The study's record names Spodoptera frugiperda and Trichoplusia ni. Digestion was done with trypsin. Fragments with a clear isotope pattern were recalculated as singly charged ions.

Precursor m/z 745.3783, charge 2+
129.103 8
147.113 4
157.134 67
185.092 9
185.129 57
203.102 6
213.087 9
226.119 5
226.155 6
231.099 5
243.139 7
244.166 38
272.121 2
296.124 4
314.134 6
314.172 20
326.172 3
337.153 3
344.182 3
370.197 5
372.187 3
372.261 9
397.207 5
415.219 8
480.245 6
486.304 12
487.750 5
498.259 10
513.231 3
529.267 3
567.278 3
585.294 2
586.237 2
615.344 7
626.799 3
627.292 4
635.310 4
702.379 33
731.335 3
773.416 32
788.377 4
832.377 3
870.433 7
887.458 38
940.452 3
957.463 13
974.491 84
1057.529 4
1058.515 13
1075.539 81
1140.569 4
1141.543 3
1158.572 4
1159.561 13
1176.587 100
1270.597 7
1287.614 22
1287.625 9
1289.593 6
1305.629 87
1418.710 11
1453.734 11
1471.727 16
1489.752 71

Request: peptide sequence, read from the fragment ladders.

The 2+ precursor ion, m/z 745.3783, has neutral mass 1488.742 Da.

y ions, from the C-terminus, starting at water plus a proton (19.018):
y1 147.113: +128.095 = K
y2 244.166: +97.053 = P
y3 372.261: +128.095 = K
y4 486.304: +114.043 = N
y5 615.344: +129.040 = E
y6 702.379: +87.035 = S
y7 773.416: +71.037 = A
y8 887.458: +114.042 = N
y9 974.491: +87.033 = S
y10 1075.539: +101.048 = T
y11 1176.587: +101.048 = T
y12 1305.629: +129.042 = E
y13 1418.710: +113.081 = L/I
Whole peptide (MH+) minus the last y ion: 71.04 = A

Here is the b series, read from the N-terminus and starting from a proton (1.007):
b2 185.129: +184.122 = a gap that fits A + L/I (order open)
b3 314.172: +129.043 = E
b4 415.219: +101.047 = T
b(n) 788.377: +373.158 = an unassigned stretch

The spectrum matches ALETTSNASENKPK, whose calculated mass is 1488.742 Da. The mass differences alone cannot distinguish L from I.

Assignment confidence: 0.99
Identified fragments: y(1)-H2O (129.103) | y(1) (147.113) | a(2) (157.134) | internal TT-H2O (185.092) | b(2) (185.129) | internal TT (203.102) | internal ET-H2O (213.087) | y(2)-H2O (226.155) | internal ET (231.099) | y(2) (244.166) | b(3) (314.172) | internal LET-H2O (326.172) | internal LET (344.182) | internal ENK (372.187) | y(3) (372.261) | b(4)-H2O (397.207) | b(4) (415.219) | y(4) (486.304) | y(9)++ (487.750) | b(5)-H2O (498.259) | y(10)-H2O++ (529.267) | b(6)-H2O (585.294) | y(5) (615.344) | y(6) (702.379) | y(7) (773.416) | b(8) (788.377) | y(8)-NH3 (870.433) | y(8) (887.458) | y(9)-NH3 (957.463) | y(9) (974.491) | y(10)-H2O (1057.529) | y(10)-NH3 (1058.515) | y(10) (1075.539) | y(11)-H2O (1158.572) | y(11)-NH3 (1159.561) | y(11) (1176.587) | y(12)-H2O (1287.614) | y(12) (1305.629) | y(13) (1418.710) | parent (1489.752)